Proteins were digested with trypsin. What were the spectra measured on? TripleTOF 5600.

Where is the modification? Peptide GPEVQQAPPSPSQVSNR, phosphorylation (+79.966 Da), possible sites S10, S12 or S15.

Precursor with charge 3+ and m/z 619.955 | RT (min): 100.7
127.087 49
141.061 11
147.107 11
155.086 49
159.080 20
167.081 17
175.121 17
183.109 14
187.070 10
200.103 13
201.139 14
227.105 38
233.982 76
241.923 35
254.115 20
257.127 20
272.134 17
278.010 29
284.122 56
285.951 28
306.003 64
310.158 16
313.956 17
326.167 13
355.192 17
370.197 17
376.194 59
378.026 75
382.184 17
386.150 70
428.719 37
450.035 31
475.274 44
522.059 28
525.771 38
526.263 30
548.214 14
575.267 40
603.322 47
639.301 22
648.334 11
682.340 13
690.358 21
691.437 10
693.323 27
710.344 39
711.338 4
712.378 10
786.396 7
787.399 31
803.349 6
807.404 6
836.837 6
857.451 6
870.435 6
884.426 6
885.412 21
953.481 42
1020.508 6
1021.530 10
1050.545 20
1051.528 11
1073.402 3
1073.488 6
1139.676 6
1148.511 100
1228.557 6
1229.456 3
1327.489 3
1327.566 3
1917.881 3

It sits on S10: GPEVQQAPPS(+79.97)PSQVSNR. Agreement with y6 at 690.358 and y7 at 787.399 is found for S10 but not for S12. Ion evidence (y3 at 376.194, y5 at 603.322 and y7 at 787.399) fits S10, not S15.

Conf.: 99%
Peak annotations: 127.087 a2, 175.121 y1, 272.134 y2-NH3, 284.122 b3, 376.194 y3, 428.719 y8-H3PO4²⁺, 525.771 y10-H3PO4²⁺, 603.322 y5, 639.301 b6, 690.358 y6, 693.323 b7-NH3, 710.344 b7, 787.399 y7, 807.404 b8, 953.481 y9-H3PO4, 1050.545 y10-H3PO4, 1148.511 y10